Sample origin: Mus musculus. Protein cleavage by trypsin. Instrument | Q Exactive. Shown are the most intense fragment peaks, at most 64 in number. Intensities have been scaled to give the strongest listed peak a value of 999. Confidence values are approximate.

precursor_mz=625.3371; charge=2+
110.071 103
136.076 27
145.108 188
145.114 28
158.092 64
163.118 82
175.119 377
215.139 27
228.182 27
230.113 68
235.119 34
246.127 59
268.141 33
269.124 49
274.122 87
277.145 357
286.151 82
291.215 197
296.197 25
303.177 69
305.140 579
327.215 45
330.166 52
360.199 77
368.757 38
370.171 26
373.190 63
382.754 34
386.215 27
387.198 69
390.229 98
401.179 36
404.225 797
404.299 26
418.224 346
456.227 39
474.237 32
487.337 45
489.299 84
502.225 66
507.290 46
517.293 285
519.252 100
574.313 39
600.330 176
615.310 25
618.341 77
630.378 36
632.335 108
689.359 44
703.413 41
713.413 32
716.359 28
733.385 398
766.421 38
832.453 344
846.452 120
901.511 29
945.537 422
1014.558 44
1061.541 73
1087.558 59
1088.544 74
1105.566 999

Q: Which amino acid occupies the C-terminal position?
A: Arginine, R.

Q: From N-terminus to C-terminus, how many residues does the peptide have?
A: A total of 9 residues.

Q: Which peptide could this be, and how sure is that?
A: [iTRAQ4plex]-C[Carbamidomethyl]LVTLDTQR - 0.99

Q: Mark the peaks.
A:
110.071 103 ?
136.076 27 ?
145.108 188 whole tag
145.114 28 ?
158.092 64 y1-NH3+
163.118 82 ?
175.119 377 y1+
215.139 27 int TL
228.182 27 ?
230.113 68 int TQ
235.119 34 ?
246.127 59 ?
268.141 33 ?
269.124 49 ?
274.122 87 ?
277.145 357 a1+
286.151 82 y2-NH3+
291.215 197 ?
296.197 25 ?
303.177 69 y2+
305.140 579 b1+
327.215 45 ?
330.166 52 int TLD
360.199 77 ?
368.757 38 ?
370.171 26 ?
373.190 63 ?
382.754 34 ?
386.215 27 y3-H2O+
387.198 69 y3-NH3+
390.229 98 a2+
401.179 36 ?
404.225 797 y3+
404.299 26 ?
418.224 346 b2+
456.227 39 ?
474.237 32 ?
487.337 45 ?
489.299 84 a3+
502.225 66 y4-NH3+
507.290 46 ?
517.293 285 b3+
519.252 100 y4+
574.313 39 ?
600.330 176 b4-H2O+
615.310 25 y5-NH3+
618.341 77 b4+
630.378 36 ?
632.335 108 y5+
689.359 44 ?
703.413 41 ?
713.413 32 b5-H2O+
716.359 28 y6-NH3+
733.385 398 y6+
766.421 38 ?
832.453 344 y7+
846.452 120 b6+
901.511 29 ?
945.537 422 y8+
1014.558 44 ?
1061.541 73 ?
1087.558 59 ?
1088.544 74 ?
1105.566 999 ?

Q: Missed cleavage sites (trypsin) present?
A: There are none.

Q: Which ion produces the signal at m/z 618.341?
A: The peak at m/z 618.341 is assigned to b4+, which represents the first 4 residues (CLVT), charge 1+.

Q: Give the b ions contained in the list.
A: b1, b2, b3, b4 and b6.